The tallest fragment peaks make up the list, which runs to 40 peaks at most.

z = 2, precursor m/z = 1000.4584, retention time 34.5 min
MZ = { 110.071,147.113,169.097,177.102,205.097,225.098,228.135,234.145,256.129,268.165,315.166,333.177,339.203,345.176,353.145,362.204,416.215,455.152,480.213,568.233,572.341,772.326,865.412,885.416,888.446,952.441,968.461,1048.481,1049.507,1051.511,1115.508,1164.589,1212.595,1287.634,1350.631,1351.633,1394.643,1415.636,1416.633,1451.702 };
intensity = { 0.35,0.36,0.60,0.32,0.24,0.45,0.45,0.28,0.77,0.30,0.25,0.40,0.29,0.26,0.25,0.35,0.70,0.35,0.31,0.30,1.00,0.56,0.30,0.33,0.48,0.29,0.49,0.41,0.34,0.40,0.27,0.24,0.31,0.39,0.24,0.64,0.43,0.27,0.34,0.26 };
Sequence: GFISHDDLYSGNTLM[+15.9949]GEK, fairly confident
Mass error: +1.5 ppm; Backbone bonds with an ion: 8 of 17; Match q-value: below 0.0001; Order not fixed by the main ion series: G1-F2, I3-D7, G11-L14, G16-E17
Matched peaks:
110.071: H immonium
147.113: y1
177.102: a2
205.097: b2
315.166: y3-H2O
333.177: y3
416.215: y4-CH4SO
455.152: int SHDD
480.213: y4
772.326: b7
865.412: y8
885.416: b8
888.446: y9-CH4SO
952.441: y9
968.461: precursor-CH4SO++
1048.481: b9
1051.511: y10-CH4SO
1115.508: y10
1164.589: y11-CH4SO
1394.643: y13-CH4SO

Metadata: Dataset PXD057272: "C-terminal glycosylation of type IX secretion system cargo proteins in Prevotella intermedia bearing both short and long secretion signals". The biological source of the sample is Prevotella intermedia ATCC 25611 = DSM 20706. Protein cleavage by trypsin. Spectra were acquired on Orbitrap Fusion Lumos.